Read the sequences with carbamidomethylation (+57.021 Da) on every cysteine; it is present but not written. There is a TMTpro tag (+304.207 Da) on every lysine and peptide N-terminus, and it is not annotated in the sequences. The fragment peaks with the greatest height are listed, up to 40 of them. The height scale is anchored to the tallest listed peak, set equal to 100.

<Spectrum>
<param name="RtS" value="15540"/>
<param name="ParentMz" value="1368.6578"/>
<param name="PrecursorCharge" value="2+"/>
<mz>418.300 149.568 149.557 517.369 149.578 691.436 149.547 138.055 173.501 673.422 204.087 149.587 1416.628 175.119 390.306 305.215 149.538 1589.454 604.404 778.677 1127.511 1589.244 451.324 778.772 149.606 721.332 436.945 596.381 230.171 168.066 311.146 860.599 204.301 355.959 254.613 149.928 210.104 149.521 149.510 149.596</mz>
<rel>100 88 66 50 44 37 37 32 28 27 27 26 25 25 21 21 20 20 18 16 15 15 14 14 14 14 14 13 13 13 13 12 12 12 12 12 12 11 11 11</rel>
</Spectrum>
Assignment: LVSSPCCIVTSTYGWTANMER [fairly confident]
Elemental formula: C111[13C]7H187N29[15N]2O37S3 | Calculated mass: 2735.3042 Da | Share of listed intensity explained: 36% | Backbone bonds with an ion: 8 of 20 | Source protein: Heat shock protein HSP 90-beta (Hsp90ab1, P11499) | Residues: 584-604 | Neutral mass: 2735.301 Da | Order not fixed by the main ion series: P5-V9, T10-T12, Y13-W15, T16-E20
Matched peaks:
175.12,y1
305.22,intact tag
390.31,a1
418.30,b1
517.37,b2
604.40,b3
673.42,b4-H2O
691.44,b4
721.33,y6
1127.51,y9
1416.63,y12

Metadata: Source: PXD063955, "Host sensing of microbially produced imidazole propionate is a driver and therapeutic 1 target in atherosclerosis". Source species: Mus musculus. The peptides come from proteins digested with trypsin. Precursors were fragmented using HCD; instrument: Orbitrap Fusion.